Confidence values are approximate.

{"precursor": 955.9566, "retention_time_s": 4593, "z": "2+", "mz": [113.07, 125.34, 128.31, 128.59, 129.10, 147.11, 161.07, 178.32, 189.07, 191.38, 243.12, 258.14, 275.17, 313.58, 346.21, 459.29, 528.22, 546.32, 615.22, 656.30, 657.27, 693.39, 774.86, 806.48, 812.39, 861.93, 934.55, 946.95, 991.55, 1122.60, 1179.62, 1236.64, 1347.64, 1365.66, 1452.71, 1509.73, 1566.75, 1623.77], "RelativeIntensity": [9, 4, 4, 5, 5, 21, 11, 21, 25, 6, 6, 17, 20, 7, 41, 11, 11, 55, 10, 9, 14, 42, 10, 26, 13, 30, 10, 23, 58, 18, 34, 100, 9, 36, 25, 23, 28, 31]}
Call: GMVGGGSEGGMGQLFSLAQK - 0.99
Theoretical neutral mass: 1909.9026 Da | Precursor mass error: -2.1 ppm | Intensity explained: 87% | Cleavages seen: 17 of 19 | Observed mass: 1909.899 Da | Peptide ends: one end was not made by the enzyme | Order not fixed by the main ion series: G1-M2, G12-Q13
Fragment matches: 147.11 y(1); 275.17 y(2); 346.21 y(3); 459.29 y(4); 546.32 y(5); 693.39 y(6); 806.48 y(7); 991.55 y(9); 1122.60 y(10); 1179.62 y(11); 1236.64 y(12); 1365.66 y(13); 1452.71 y(14); 1509.73 y(15); 1566.75 y(16); 1623.77 y(17); 812.39 y(17)++; 861.93 y(18)++; 189.07 b(2); 129.10 y(1)-H2O; 258.14 y(2)-NH3; 528.22 b(7)-H2O; 657.27 b(8)-H2O; 161.07 a(2); 946.95 parent-H2O++

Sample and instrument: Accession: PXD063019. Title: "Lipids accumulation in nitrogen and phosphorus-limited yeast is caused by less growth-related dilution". The study covers Yarrowia lipolytica and Rhodotorula toruloides. Conditions of this sample: strain: IFO0880; material: cells; method: label-free data-dependent acquisition, Orbitrap Fusion Lumos. The digesting enzyme was trypsin. Fragmentation used: HCD.